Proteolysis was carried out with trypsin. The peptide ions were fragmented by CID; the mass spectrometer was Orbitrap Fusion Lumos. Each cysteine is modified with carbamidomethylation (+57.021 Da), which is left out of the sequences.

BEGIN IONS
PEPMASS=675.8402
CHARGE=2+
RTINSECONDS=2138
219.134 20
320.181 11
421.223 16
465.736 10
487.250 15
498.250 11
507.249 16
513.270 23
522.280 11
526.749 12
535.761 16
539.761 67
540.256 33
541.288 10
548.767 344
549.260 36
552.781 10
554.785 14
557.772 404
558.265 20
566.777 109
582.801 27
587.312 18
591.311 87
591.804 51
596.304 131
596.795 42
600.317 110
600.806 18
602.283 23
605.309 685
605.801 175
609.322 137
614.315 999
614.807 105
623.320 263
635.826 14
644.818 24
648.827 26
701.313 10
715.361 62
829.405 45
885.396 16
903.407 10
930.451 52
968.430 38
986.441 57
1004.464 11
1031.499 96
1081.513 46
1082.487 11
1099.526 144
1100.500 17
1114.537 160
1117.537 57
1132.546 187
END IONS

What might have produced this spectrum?
KVGSDDLNTTTIS (very strong, 99%)

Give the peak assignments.
219.134 y2; 320.181 y3; 487.250 b5; 507.249 b10-H2O++; 522.280 y5; 557.772 b11-H2O++; 558.265 b11-NH3++; 566.777 b11++; 602.283 b6; 614.315 b12-H2O++; 614.807 b12-NH3++; 623.320 b12++; 715.361 b7; 829.405 b8; 930.451 b9; 1031.499 b10; 1114.537 b11-H2O; 1132.546 b11